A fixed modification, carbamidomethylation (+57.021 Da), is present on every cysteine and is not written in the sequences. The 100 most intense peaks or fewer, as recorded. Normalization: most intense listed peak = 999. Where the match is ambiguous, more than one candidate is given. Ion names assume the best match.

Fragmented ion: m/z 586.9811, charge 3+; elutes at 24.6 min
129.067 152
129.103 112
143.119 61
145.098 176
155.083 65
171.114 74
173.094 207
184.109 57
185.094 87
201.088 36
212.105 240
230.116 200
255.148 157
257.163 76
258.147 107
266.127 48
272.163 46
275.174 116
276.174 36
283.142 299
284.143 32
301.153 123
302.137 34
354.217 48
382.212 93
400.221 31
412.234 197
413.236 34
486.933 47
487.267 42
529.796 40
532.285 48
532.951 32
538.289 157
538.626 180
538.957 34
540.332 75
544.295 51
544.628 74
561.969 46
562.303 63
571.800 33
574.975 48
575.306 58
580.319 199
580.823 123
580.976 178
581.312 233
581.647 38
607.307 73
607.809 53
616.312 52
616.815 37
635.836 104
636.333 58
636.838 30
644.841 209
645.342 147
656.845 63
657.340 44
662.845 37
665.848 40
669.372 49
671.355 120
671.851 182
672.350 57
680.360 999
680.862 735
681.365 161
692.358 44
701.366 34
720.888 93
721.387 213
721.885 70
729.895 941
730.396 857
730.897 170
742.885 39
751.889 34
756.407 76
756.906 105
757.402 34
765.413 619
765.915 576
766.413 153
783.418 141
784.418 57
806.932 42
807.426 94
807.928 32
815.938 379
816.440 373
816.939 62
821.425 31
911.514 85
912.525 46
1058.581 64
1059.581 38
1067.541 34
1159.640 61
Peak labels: 680.360 (y11^2) | 680.862 (y11^2+i) | 765.413 (y6-18) | 581.312 (precursor-18^3+i) | 644.841 (y10^2) | 173.094 (int. TA) | 580.319 (y9^2) | 412.234 (y3) | 671.851 (y11-17^2) | 580.976 (precursor-18^3) | 145.098 (int. TA-28) | 681.365 (y11^2+2i) | 766.413 (y6-18+i) | 645.342 (y10^2+i) | 783.418 (y6) | 580.823 (y9^2+i) | 671.355 (y11-18^2) | 275.174 (y2) | 129.103 (y1-18) | 258.147 (y2-17) | 635.836 (y10-18^2) | 382.212 (b4-18) | 911.514 (y7) | 257.163 (y2-18) | 540.332 (y4) | 155.083 (int. TA-18) | 1058.581 (y8) | 1159.640 (y9) | 636.333 (y10-18^2+i) | 784.418 (y6+i) | 672.350 (y11-17^2+i) | 669.372 (y5) | 266.127 (int. HQ) | 912.525 (y7+i) | 529.796 (y8^2) | 742.885 (b13^2) | 1059.581 (y8+i) | 581.647 (precursor-18^3+2i) | 201.088 (int. AE) | 276.174 (int. FK) | 413.236 (y3+i) | 302.137 (int. AET) | 571.800 (y9-17^2) | 400.221 (b4) | 636.838 (y10-18^2+2i)
Proposed sequence: (carb)-ATAIAETFKNEKHQK
Match probability: 99%
Modifications: carbamylation on the N-terminus
Precursor mass error: +8.8 ppm
Explained intensity: 47%
Bond coverage: 10 of 14
Source protein: Protein THEMIS (THEMIS, Q8N1K5)
Location: 627-641
Neutral mass: 1757.921 Da
Stretches of unproven order: A1-I4, Q14-K15

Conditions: Sampled organism(s): Homo sapiens. Ions fragmented via HCD.